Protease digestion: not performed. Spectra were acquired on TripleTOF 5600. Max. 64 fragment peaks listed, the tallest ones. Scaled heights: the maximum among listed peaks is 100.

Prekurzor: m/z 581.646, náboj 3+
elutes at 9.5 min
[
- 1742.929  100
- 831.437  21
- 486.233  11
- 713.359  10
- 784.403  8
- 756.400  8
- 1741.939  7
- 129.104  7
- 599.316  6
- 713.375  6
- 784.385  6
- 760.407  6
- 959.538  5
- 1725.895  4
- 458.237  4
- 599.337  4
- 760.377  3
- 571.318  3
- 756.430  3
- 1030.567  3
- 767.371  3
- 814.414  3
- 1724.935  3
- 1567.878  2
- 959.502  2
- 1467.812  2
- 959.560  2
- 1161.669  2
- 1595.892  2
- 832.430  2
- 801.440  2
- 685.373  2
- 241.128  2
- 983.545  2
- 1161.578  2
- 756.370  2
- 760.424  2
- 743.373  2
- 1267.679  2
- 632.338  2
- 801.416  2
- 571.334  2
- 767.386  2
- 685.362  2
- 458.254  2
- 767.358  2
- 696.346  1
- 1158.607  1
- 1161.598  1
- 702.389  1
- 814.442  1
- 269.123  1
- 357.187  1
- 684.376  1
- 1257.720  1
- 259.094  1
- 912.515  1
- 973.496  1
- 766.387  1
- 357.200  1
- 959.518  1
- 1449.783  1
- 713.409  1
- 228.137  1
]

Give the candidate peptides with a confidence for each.
REAELNAKAQRLSQE
Estimated confidence: 99%

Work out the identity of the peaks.
- 259.094: y_2-NH3
- 269.123: b_2-NH3
- 357.187: b_3
- 458.237: a_4
- 486.233: b_4
- 571.318: a_5
- 599.316: b_5
- 632.338: y_5
- 685.362: y_12-NH3(2+)
- 713.359: b_6
- 743.373: y_6-NH3
- 756.400: a_7
- 760.407: y_6
- 766.387: b_7-H2O
- 767.371: b_7-NH3
- 784.403: b_7
- 814.414: y_7-NH3
- 831.437: y_7
- 959.518: y_8
- 983.545: b_9
- 1030.567: y_9
- 1267.679: b_11
- 1449.783: b_13-H2O
- 1467.812: b_13
- 1567.878: a_14
- 1595.892: b_14
- 1742.929: prec

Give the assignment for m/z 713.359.
The peak at m/z 713.359 is b_6: the first 6 residues (REAELN), charge 1+.